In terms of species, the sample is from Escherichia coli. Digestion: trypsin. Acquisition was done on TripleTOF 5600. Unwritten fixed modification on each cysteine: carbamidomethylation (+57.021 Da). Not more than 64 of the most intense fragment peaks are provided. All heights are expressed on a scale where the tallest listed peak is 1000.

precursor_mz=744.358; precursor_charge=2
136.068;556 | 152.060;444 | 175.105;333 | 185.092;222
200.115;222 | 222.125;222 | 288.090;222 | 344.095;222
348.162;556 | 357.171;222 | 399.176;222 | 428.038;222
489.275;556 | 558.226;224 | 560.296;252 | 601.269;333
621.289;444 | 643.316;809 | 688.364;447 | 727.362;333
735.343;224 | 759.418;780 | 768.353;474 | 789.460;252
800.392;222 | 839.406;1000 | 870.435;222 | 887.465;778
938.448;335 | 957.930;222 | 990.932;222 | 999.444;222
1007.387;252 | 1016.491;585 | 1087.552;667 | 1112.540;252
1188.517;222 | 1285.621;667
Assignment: GDDLAEQAQALSNR, highly likely, 90%
Calculated monoisotopic mass: 1486.7012 Da
Bond coverage: 6 of 13
Source protein: Esterase FrsA (frsA, Q8X7N7)
Position in protein: 142-155
Order not fixed by the main ion series: G1-L4, A5-E6, Q9-A10, S12-R14
Assignments: 489.275 is y4, 688.364 is y6, 759.418 is y7, 887.465 is y8, 1087.552 is y10, 999.444 is b10, 1112.540 is b11, 870.435 is y8-NH3, 735.343 is prec-H2O^2+